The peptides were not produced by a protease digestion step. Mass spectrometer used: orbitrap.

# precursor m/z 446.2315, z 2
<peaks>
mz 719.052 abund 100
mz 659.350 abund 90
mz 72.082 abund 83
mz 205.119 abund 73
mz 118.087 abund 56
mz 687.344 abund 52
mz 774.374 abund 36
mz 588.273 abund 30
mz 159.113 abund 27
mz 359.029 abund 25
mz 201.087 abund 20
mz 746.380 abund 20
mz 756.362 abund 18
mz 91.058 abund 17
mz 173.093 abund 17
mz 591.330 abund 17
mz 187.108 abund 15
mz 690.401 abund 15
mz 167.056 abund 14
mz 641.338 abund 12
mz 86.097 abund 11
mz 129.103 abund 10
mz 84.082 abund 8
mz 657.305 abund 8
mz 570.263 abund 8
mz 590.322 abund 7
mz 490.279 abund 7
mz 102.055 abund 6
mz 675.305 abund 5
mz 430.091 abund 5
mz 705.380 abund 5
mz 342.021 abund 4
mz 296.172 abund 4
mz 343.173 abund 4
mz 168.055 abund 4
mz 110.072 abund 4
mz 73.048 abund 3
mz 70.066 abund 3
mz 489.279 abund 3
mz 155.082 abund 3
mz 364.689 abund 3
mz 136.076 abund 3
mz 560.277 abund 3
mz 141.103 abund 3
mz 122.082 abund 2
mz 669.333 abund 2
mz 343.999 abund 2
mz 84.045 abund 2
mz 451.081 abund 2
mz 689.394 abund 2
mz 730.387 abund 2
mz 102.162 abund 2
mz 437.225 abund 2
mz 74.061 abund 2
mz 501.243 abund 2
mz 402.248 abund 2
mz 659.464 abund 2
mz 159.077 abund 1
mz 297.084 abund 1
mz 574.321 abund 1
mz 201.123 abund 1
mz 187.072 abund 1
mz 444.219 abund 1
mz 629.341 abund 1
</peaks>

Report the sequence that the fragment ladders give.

For precursor m/z 446.2315 and charge 2+: neutral mass 890.448 Da.

The b ladder begins at 1.007 (a proton) and is read from the N-terminus:
b 187.072: +186.065 = a gap consistent with W, or A + D, or E + G
b 343.173: +156.101 = R
b 444.219: +101.046 = T
b 501.243: +57.024 = G
b 588.273: +87.030 = S
b 687.344: +99.071 = V
b 774.374: +87.030 = S
MH+ - H2O - last b ion: 99.07 = V

The steps fix [186.065 Da]RTGSVSV, where a mass stands for residues that they leave open.

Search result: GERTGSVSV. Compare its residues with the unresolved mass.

GE accounts for the 186.065 gap (calc. 186.064).
The whole peptide comes to 890.446 Da, against 890.448 measured.

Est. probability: 99%
Matched peaks: 72.082 [imm(V)], 74.061 [imm(T)], 84.045 [imm(E-18)], 102.055 [imm(E)], 118.087 [y1], 159.077 [a2], 187.072 [b2], 187.108 [y2-18], 205.119 [y2], 343.173 [b3], 437.225 [prec-18^2], 444.219 [b4], 501.243 [b5], 560.277 [a6], 570.263 [b6-18], 588.273 [b6], 659.350 [a7], 669.333 [b7-18], 687.344 [b7], 746.380 [a8], 756.362 [b8-18], 774.374 [b8]